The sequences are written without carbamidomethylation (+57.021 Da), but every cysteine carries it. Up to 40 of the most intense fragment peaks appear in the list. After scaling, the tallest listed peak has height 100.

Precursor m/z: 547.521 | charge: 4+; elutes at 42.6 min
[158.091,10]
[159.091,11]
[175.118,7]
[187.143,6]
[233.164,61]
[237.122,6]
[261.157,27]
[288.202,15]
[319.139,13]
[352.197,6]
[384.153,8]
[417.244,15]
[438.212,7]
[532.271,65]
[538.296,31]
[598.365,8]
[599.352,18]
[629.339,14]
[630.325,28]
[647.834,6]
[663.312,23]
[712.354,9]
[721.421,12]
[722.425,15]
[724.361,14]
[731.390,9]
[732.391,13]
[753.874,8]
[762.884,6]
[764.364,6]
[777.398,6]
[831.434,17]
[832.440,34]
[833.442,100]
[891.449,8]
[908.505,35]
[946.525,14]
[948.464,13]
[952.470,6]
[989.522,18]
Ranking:
* TIHSGLDIDKVDETMDEIR - 99%
Theoretical neutral mass: 2186.0525 Da; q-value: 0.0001; Protein match: Vacuolar-sorting protein SNF7 (SNF7, P39929); Precursor neutral mass: 2186.055 Da; Stretches of unproven order: T1-H3, S4-D7, I8-D9, K10-D12
Peak identities:
[158.091,10] <y1-NH3>
[159.091,11] <?>
[175.118,7] <y1>
[187.143,6] <a2>
[233.164,61] <?>
[237.122,6] <?>
[261.157,27] <?>
[288.202,15] <y2>
[319.139,13] <?>
[352.197,6] <b3>
[384.153,8] <?>
[417.244,15] <y3>
[438.212,7] <?>
[532.271,65] <y4>
[538.296,31] <?>
[598.365,8] <?>
[599.352,18] <?>
[629.339,14] <?>
[630.325,28] <?>
[647.834,6] <b12++>
[663.312,23] <y5>
[712.354,9] <b13++>
[721.421,12] <?>
[722.425,15] <?>
[724.361,14] <b7>
[731.390,9] <?>
[732.391,13] <?>
[753.874,8] <b14-H2O++>
[762.884,6] <b14++>
[764.364,6] <y6>
[777.398,6] <?>
[831.434,17] <?>
[832.440,34] <?>
[833.442,100] <?>
[891.449,8] <?>
[908.505,35] <?>
[946.525,14] <?>
[948.464,13] <?>
[952.470,6] <b9>
[989.522,18] <?>

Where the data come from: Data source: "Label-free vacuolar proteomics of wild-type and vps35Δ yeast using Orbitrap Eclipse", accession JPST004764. The material is from Saccharomyces cerevisiae. Sample conditions: strain: BY4741; material: isolated vacuoles; genotype: vps35 deletion; time: stationary phase. Protein cleavage by trypsin. MS/MS on Orbitrap Eclipse, fragmentation by HCD.